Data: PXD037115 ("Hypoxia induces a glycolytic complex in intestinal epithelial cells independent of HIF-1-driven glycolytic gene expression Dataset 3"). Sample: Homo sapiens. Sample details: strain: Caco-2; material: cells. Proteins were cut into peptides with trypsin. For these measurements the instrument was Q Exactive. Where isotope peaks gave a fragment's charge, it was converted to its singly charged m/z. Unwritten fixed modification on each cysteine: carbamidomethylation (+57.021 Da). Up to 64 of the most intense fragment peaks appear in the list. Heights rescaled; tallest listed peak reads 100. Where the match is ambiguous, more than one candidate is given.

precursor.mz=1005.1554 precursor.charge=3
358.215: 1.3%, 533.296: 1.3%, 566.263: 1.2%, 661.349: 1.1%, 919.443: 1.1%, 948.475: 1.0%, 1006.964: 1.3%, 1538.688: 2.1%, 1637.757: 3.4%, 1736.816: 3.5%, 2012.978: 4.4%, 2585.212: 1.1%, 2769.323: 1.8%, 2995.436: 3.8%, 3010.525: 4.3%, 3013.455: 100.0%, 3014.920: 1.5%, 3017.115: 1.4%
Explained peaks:
y5 533.296
y6 661.349
y8 948.475
y22 2585.212
y24 2769.323
b3 358.215
b5 566.263
b13 1538.688
b14 1637.757
b15 1736.816
b16^2 919.443
parent 3013.455
Candidate: MLLADQGQSWKEEVVTVETWQEGSLK, carrying a sodium ion in place of a proton (+21.982 Da) at an undetermined site
Conf.: weak, 40%
Lower-ranked matches: none found
Observed mass: 3012.444 Da